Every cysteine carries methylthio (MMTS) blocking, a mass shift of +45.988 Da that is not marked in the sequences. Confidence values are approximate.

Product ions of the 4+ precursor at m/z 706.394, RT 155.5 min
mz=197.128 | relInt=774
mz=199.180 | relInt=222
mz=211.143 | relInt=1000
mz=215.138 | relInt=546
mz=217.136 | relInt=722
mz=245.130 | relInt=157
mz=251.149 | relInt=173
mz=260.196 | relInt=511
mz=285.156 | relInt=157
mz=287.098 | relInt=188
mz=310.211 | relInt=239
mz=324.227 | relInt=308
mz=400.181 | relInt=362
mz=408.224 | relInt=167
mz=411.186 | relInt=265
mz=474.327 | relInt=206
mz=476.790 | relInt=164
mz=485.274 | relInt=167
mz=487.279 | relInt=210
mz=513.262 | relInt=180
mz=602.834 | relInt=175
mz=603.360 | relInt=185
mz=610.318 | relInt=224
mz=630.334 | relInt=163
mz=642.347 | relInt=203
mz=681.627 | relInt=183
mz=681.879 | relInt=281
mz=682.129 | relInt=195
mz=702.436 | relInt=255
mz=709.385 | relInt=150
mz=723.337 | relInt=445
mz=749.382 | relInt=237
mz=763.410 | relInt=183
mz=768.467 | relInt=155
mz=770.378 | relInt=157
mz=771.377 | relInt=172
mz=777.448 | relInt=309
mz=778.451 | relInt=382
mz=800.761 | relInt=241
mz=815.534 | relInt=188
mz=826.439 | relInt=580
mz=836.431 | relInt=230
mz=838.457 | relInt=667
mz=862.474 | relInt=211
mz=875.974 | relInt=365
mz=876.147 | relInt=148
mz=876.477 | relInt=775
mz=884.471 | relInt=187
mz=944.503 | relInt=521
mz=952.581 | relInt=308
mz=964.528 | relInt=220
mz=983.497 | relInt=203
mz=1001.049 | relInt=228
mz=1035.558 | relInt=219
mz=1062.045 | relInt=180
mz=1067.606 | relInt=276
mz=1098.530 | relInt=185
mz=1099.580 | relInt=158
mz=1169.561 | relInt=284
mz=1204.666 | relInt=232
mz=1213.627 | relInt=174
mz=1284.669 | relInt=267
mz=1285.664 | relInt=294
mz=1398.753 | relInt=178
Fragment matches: {"260.20": "y2", "474.33": "y4", "702.44": "y6", "952.58": "y8", "476.79": "y8(2+)", "1067.61": "y9", "1204.67": "y10", "602.83": "y10(2+)", "826.44": "y14(2+)", "875.97": "y15(2+)", "944.50": "y16(2+)", "1001.05": "y17(2+)", "800.76": "y21(3+)", "838.46": "y22(3+)", "876.15": "y23(3+)", "681.63": "y24(4+)", "197.13": "b2", "310.21": "b3", "709.39": "b7", "285.16": "int. LGN", "287.10": "int. GND", "324.23": "int. PIL", "400.18": "int. LGND", "610.32": "int. PILGND", "681.88": "y24(4+) M+1", "682.13": "y24(4+) M+2"}
Putative IDs:
* VPILGNDIIHVGYNIHDHLVETIIK [0.99]
Modifications: none | Formula: C130H208N34O36 | Bond coverage: 15 of 24 | Taxon: Saccharomyces cerevisiae | Residues whose order the peaks leave open: G5-D7, G12-I15, H18-L19, V20-E21, T22-I23, I24-K25
Apparently also in the isolation window: EIADFIWEFNK [z=2] - y3 408.22, y6 836.43, y7 983.50, y9 1169.56

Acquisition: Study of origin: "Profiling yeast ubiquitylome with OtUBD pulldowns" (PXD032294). The origin of the sample is Saccharomyces cerevisiae. Experimental condition: material: whole cell lysate, affinity pulldown eluate; medium: YPD; time: mid-exponential phase. Digested with trypsin. Analysis was carried out on Q Exactive.